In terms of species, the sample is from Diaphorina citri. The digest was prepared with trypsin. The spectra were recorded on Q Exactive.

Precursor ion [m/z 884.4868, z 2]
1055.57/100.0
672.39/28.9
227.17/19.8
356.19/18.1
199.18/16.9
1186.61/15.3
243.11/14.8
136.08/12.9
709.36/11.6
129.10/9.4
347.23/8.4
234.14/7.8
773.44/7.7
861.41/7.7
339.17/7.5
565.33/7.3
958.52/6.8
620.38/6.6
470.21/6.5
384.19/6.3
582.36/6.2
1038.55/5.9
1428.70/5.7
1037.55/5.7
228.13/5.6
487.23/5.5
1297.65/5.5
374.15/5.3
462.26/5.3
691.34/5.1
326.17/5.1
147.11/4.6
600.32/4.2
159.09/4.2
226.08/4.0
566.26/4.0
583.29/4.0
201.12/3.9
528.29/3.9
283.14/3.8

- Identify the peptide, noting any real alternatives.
  1. LLLNQMPGQTPIDLSK | almost certain

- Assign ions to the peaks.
  1055.57 y10; 672.39 y6; 227.17 b2; 356.19 LNQ internal; 199.18 a2; 1186.61 y11; 243.11 NQ internal; 129.10 y1-H2O; 347.23 y3; 234.14 y2; 773.44 y7; 565.33 b5-NH3; 958.52 y9; 384.19 PGQT internal; 582.36 b5; 1038.55 y10-NH3; 1428.70 y13; 1037.55 y10-H2O; 228.13 LN internal; 487.23 LNQM internal; 1297.65 y12-NH3; 374.15 NQM internal; 462.26 y4; 326.17 PID internal; 147.11 y1; 201.12 LS internal; 528.29 y10++; 283.14 PGQ internal

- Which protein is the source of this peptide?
  Uncharacterized protein LOC103514623 (LOC103514623, A0A3Q0J9F2), residues 212 to 227.

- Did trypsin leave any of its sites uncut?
  Count: 0.